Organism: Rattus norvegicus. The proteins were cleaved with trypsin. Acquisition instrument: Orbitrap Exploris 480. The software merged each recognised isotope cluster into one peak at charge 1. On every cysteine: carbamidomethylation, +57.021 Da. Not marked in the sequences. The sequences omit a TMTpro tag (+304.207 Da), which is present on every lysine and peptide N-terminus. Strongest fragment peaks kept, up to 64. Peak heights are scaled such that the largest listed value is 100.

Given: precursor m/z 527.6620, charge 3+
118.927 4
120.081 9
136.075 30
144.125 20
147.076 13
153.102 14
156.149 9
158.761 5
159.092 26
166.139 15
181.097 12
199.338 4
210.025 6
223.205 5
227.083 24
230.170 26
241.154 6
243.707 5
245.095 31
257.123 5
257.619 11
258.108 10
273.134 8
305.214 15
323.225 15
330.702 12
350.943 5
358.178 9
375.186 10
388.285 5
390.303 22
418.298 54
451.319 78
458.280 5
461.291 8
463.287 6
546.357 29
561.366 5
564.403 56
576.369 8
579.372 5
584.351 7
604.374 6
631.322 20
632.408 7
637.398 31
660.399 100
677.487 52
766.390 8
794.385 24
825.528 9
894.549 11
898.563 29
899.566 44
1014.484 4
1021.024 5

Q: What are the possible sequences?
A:
#1 IQNPM(ox)ILK (confidence 99%)

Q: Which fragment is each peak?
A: 245.095 (int. PM(ox)), 305.214 (tag ion), 358.178 (int. PM(ox)I), 390.303 (a1), 418.298 (b1), 451.319 (y1), 461.291 (y5++), 546.357 (b2), 564.403 (y2), 632.408 (a3), 660.399 (b3), 677.487 (y3)